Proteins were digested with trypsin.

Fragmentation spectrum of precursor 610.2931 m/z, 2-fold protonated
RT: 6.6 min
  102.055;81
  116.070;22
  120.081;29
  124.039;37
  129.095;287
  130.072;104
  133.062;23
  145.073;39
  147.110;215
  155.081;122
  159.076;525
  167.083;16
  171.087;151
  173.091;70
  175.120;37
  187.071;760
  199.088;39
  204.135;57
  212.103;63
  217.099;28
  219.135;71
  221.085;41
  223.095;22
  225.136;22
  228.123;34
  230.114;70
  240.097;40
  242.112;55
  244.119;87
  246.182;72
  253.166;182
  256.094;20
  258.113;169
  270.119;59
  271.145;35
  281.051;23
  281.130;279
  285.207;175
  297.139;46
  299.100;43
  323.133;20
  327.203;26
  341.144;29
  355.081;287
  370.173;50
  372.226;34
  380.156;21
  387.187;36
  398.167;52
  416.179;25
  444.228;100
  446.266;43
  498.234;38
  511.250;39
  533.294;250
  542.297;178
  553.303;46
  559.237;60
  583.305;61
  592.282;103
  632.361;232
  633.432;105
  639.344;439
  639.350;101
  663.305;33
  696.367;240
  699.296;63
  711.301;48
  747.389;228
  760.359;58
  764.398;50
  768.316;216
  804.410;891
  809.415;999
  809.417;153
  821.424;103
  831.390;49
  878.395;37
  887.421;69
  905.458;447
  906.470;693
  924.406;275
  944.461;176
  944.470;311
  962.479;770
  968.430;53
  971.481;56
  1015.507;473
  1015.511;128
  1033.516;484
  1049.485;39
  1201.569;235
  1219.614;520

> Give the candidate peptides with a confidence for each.
GEAGTGDVSEAVK
P(correct): 99%

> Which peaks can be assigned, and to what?
246.182	y2 +VK
446.266	y4 +EA
533.294	y5 +S
632.361	y6 +V
747.389	y7 +D
804.410	y8 +G
905.458	y9 +T
962.479	y10 +G
1033.516	y11 +A
187.071	b2 +GE
416.179	b5 +AGT
444.228	y9-H2O 2+
944.470	y10-H2O
1015.507	y11-H2O
240.097	b3-H2O
398.167	b5-H2O
159.076	a2
230.114	a3
387.187	int. VSEA
102.055	Imm-E

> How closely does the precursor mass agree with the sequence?
We calculate m/z 610.2937, so the error is -1.0 ppm.

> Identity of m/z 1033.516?
The ion y11 accounts for m/z 1033.516: the last 11 residues (AGTGDVSEAVK), charge 1+.

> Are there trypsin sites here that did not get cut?
None.